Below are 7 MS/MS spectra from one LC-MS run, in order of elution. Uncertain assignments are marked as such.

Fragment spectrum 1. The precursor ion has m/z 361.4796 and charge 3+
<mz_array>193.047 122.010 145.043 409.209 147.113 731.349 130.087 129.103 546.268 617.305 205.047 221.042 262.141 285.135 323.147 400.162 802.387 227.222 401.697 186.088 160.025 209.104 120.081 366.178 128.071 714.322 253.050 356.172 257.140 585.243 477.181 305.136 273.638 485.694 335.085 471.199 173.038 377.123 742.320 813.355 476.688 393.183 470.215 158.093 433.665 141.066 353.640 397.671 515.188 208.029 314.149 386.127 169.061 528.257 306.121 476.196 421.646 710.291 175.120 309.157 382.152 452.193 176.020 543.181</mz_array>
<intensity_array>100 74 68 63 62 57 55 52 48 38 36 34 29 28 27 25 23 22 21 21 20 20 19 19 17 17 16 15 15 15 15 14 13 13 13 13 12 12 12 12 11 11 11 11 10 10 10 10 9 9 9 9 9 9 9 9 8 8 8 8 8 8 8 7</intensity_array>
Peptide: MC[+45.9877]ANAHFDK [90%]
Annotation: 147.113 = y1, 262.141 = y2, 409.209 = y3, 546.268 = y4, 273.638 = y4^2+, 617.305 = y5, 309.157 = y5^2+, 731.349 = y6, 366.178 = y6^2+, 802.387 = y7, 401.697 = y7^2+, 476.196 = y8^2+, 129.103 = y1-H2O, 130.087 = y1-NH3, 528.257 = y4-H2O, 714.322 = y6-NH3, 393.183 = y7-NH3^2+, 253.050 = a2, 323.147 = int(NAH), 335.085 = int(C[+45.9877]AN), 356.172 = int(AHF), 400.162 = int(HFD), 470.215 = int(NAHF), 471.199 = int(AHFD), 120.081 = imm. F

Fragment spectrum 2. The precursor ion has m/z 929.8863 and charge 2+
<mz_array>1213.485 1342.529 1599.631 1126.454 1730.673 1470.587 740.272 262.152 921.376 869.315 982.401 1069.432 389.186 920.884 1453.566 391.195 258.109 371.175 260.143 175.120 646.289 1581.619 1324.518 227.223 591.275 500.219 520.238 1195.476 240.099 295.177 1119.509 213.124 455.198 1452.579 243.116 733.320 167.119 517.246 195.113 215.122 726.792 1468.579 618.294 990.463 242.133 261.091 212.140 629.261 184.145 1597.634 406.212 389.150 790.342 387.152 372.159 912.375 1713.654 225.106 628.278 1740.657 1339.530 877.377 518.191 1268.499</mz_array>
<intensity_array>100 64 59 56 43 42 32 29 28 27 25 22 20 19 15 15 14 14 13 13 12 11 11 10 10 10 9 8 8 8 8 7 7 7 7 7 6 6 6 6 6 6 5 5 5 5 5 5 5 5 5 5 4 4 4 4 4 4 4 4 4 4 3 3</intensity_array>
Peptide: KMEQESGSLEC[+45.9877]AEESR [90%]
Annotation: 175.120 = y1, 262.152 = y2, 391.195 = y3, 520.238 = y4, 591.275 = y5, 740.272 = y6, 869.315 = y7, 982.401 = y8, 1069.432 = y9, 1126.454 = y10, 1213.485 = y11, 1342.529 = y12, 1470.587 = y13, 1599.631 = y14, 1730.673 = y15, 260.143 = b2, 389.186 = b3, 517.246 = b4, 646.289 = b5, 733.320 = b6, 790.342 = b7, 877.377 = b8, 990.463 = b9, 1119.509 = b10, 1268.499 = b11, 1339.530 = b12, 1468.579 = b13, 1597.634 = b14, 1195.476 = y11-H2O, 1324.518 = y12-H2O, 1452.579 = y13-H2O, 1453.566 = y13-NH3, 726.792 = y13-H2O^2+, 1581.619 = y14-H2O, 1713.654 = y15-NH3, 242.133 = b2-H2O, 243.116 = b2-NH3, 371.175 = b3-H2O, 372.159 = b3-NH3, 500.219 = b4-NH3, 628.278 = b5-H2O, 629.261 = b5-NH3, 618.294 = a5, 920.884 = prec-H2O^2+, 921.376 = prec-NH3^2+, 240.099 = int(EQ-H2O), 258.109 = int(EQ), 261.091 = int(ME), 387.152 = int(EQE), 389.150 = int(MEQ), 518.191 = int(MEQE)

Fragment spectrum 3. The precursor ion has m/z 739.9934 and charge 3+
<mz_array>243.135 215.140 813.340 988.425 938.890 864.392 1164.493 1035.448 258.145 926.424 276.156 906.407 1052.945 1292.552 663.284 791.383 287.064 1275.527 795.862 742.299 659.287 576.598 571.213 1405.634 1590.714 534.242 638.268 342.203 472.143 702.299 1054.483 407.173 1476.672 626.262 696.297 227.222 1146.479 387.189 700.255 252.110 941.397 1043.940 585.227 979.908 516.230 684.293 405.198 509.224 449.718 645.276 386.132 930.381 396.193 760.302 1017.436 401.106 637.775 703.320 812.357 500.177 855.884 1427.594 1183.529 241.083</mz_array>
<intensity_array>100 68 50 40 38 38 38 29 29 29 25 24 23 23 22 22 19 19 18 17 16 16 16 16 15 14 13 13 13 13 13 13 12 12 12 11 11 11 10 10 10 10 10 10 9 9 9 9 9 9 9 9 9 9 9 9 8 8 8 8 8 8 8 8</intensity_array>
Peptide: IEVC[+45.9877]HNALQEEDKEEEEK [90%]
Annotation: 276.156 = y2, 405.198 = y3, 534.242 = y4, 663.284 = y5, 791.383 = y6, 396.193 = y6^2+, 906.407 = y7, 1035.448 = y8, 1164.493 = y9, 1292.552 = y10, 1405.634 = y11, 703.320 = y11^2+, 1476.672 = y12, 1590.714 = y13, 795.862 = y13^2+, 864.392 = y14^2+, 938.890 = y15^2+, 626.262 = y15^3+, 988.425 = y16^2+, 659.287 = y16^3+, 1052.945 = y17^2+, 702.299 = y17^3+, 243.135 = b2, 342.203 = b3, 742.299 = b6, 813.340 = b7, 407.173 = b7^2+, 926.424 = b8, 1054.483 = b9, 1183.529 = b10, 1427.594 = b12, 258.145 = y2-H2O, 387.189 = y3-H2O, 516.230 = y4-H2O, 645.276 = y5-H2O, 1017.436 = y8-H2O, 509.224 = y8-H2O^2+, 1146.479 = y9-H2O, 1275.527 = y10-NH3, 637.775 = y10-H2O^2+, 638.268 = y10-NH3^2+, 855.884 = y14-NH3^2+, 930.381 = y15-NH3^2+, 979.908 = y16-NH3^2+, 1043.940 = y17-H2O^2+, 215.140 = a2, 252.110 = int(HN), 287.064 = int(C[+45.9877]H), 386.132 = int(VC[+45.9877]H), 401.106 = int(C[+45.9877]HN), 472.143 = int(C[+45.9877]HNA), 500.177 = int(VC[+45.9877]HN)

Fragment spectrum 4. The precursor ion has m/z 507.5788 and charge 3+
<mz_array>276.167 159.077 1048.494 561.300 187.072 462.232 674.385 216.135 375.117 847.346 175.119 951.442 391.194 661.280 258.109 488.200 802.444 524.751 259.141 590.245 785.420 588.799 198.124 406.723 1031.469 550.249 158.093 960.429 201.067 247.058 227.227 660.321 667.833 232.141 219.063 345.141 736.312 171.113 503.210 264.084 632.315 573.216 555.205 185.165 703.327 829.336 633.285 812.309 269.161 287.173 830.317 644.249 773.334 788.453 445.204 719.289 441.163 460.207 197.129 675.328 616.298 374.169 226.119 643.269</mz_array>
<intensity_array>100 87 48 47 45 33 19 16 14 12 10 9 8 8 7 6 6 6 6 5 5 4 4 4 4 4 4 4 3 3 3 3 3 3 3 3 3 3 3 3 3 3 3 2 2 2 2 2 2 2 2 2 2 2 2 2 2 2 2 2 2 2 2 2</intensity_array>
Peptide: DAASKPC[+45.9877]QIVADTR [90%]
Annotation: 175.119 = y1, 276.167 = y2, 391.194 = y3, 462.232 = y4, 561.300 = y5, 674.385 = y6, 802.444 = y7, 951.442 = y8, 1048.494 = y9, 524.751 = y9^2+, 588.799 = y10^2+, 632.315 = y11^2+, 667.833 = y12^2+, 187.072 = b2, 258.109 = b3, 345.141 = b4, 719.289 = b7, 847.346 = b8, 960.429 = b9, 158.093 = y1-NH3, 259.141 = y2-NH3, 374.169 = y3-NH3, 445.204 = y4-NH3, 785.420 = y7-NH3, 1031.469 = y9-NH3, 829.336 = b8-H2O, 830.317 = b8-NH3, 159.077 = a2, 171.113 = int(VA), 198.124 = int(SK-H2O), 216.135 = int(SK), 219.063 = int(PC[+45.9877]-CO), 247.058 = int(PC[+45.9877]), 269.161 = int(ASK-H2O), 287.173 = int(ASK), 375.117 = int(PC[+45.9877]Q), 488.200 = int(PC[+45.9877]QI), 503.210 = int(KPC[+45.9877]Q)

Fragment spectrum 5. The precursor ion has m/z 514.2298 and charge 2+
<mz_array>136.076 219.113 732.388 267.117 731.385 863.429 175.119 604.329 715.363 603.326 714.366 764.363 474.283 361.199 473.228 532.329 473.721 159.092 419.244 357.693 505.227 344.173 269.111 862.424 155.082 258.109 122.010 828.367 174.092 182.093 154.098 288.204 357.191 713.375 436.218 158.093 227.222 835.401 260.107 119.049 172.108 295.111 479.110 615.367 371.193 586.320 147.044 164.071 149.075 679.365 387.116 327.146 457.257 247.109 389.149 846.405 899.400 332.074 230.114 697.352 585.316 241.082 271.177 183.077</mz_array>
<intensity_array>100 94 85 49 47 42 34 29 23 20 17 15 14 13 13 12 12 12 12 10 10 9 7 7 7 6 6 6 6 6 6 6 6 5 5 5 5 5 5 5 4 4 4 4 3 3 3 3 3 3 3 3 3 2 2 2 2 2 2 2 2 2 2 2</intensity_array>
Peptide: QAC[+45.9877]M[+15.9949]LMIR [90%]
Annotation: 175.119 = y1, 288.204 = y2, 419.244 = y3, 532.329 = y4, 679.365 = y5, 828.367 = y6, 899.400 = y7, 158.093 = y1-NH3, 271.177 = y2-NH3, 615.367 = y5-CH4SO, 764.363 = y6-CH4SO, 835.401 = y7-CH4SO, 182.093 = b2-H2O, 183.077 = b2-NH3, 332.074 = b3-NH3, 479.110 = b4-NH3, 172.108 = a2, 505.227 = prec-H2O^2+
Likely interfering peptide: YMQELWR [z=2] - 295.111 = b2, 361.199 = y2, 474.283 = y3, 603.326 = y4, 731.385 = y5, 862.424 = y6

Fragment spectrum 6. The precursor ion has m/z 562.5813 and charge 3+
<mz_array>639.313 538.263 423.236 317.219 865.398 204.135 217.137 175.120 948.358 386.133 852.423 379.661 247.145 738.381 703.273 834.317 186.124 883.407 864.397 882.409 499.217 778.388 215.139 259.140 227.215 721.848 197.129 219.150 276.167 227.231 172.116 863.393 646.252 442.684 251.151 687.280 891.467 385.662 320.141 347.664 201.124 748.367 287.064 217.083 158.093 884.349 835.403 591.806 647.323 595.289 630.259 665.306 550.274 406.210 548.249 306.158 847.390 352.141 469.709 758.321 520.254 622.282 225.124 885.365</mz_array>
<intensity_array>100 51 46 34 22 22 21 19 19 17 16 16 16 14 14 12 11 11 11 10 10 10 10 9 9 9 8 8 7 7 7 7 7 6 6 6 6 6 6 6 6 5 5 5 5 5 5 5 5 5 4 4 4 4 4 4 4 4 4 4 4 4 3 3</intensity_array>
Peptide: VC[+45.9877]HLM[+15.9949]GMNVTDFTR [80%]; else VC[+45.9877]HLMGM[+15.9949]NVTDFTR [10%]
The doubt is over which residue is modified.
Annotation (top candidate): 175.120 = y1, 276.167 = y2, 423.236 = y3, 538.263 = y4, 639.313 = y5, 738.381 = y6, 852.423 = y7, 386.133 = b3, 499.217 = b4, 646.252 = b5, 703.273 = b6, 352.141 = b6^2+, 834.317 = b7, 948.358 = b8, 158.093 = y1-NH3, 259.140 = y2-NH3, 406.210 = y3-NH3, 520.254 = y4-H2O, 622.282 = y5-NH3, 835.403 = y7-NH3, 201.124 = int(VT), 217.083 = int(TD), 251.151 = int(HL), 287.064 = int(C[+45.9877]H)
Likely interfering peptide: MIMEGPHLLDNNFR [z=3] - 550.274 = y4, 665.306 = y5, 778.388 = y6, 891.467 = y7

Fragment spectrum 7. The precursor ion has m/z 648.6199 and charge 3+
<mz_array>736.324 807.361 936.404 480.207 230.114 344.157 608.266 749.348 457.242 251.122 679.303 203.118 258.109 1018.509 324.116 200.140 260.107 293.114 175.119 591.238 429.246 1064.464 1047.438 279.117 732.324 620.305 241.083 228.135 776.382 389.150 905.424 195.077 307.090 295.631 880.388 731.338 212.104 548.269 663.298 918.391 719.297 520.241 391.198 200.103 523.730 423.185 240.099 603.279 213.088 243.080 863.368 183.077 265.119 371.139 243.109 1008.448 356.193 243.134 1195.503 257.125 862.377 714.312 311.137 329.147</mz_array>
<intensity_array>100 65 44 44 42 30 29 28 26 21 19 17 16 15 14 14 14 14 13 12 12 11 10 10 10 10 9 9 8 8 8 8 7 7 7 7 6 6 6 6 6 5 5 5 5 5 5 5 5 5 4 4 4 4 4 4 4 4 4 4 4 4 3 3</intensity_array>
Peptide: TQNIYEMQEAGAQGVC[+45.9877]R [90%]
Annotation: 175.119 = y1, 324.116 = y2, 423.185 = y3, 480.207 = y4, 608.266 = y5, 679.303 = y6, 736.324 = y7, 807.361 = y8, 936.404 = y9, 1064.464 = y10, 1195.503 = y11, 230.114 = b2, 344.157 = b3, 457.242 = b4, 620.305 = b5, 749.348 = b6, 880.388 = b7, 1008.448 = b8, 307.090 = y2-NH3, 591.238 = y5-NH3, 719.297 = y7-NH3, 918.391 = y9-H2O, 1047.438 = y10-NH3, 523.730 = y10-H2O^2+, 212.104 = b2-H2O, 213.088 = b2-NH3, 603.279 = b5-NH3, 731.338 = b6-H2O, 732.324 = b6-NH3, 862.377 = b7-H2O, 863.368 = b7-NH3, 429.246 = a4, 200.103 = int(AQ), 200.140 = int(NI-CO), 228.135 = int(NI), 240.099 = int(QE-H2O), 243.109 = int(QN), 257.125 = int(GAQ), 258.109 = int(QE), 260.107 = int(MQ), 265.119 = int(YE-CO), 293.114 = int(YE), 311.137 = int(QEA-H2O), 329.147 = int(QEA), 356.193 = int(QNI), 371.139 = int(EMQ-H2O), 389.150 = int(EMQ), 391.198 = int(NIY), 520.241 = int(NIYE)
Likely interfering peptide: FMLELDGTENK [z=2] - 279.117 = b2, 548.269 = y5, 663.298 = y6, 776.382 = y7, 905.424 = y8, 1018.509 = y9

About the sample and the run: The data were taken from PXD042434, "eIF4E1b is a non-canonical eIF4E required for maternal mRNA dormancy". Origin (species): Danio rerio. Digestion of the proteins employed trypsin. Fragmented using HCD.